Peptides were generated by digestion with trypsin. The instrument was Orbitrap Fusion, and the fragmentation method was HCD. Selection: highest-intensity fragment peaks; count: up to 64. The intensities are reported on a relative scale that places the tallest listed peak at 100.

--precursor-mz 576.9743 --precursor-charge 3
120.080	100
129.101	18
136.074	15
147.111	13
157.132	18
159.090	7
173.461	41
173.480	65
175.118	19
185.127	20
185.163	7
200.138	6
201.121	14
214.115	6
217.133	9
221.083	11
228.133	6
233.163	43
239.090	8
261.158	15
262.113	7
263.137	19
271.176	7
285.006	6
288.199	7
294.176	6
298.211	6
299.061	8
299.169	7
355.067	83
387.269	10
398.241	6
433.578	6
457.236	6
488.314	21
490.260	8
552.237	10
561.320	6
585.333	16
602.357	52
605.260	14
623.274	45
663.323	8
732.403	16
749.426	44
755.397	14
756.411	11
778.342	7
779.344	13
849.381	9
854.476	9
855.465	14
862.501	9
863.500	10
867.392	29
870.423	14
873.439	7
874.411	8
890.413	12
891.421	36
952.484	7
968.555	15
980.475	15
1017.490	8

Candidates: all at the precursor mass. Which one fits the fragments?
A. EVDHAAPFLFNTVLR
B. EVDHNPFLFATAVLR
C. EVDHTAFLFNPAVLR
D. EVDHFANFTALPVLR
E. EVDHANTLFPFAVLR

Option A. The b and y ion matches total 11 for A, 3 for B, 3 for C, 3 for D and 4 for E.

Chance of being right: 99%
Matched peaks: imm(F) 120.080; y1 175.118; a2 201.121; y2-NH3 271.176; y2 288.199; y3 387.269; y4 488.314; b5 552.237; y5-NH3 585.333; y5 602.357; b6-H2O 605.260; b6 623.274; y6-NH3 732.403; y6 749.426; b8-H2O 849.381; y7 862.501; y7 M+1 863.500; b8 867.392; a9 952.484; b9 980.475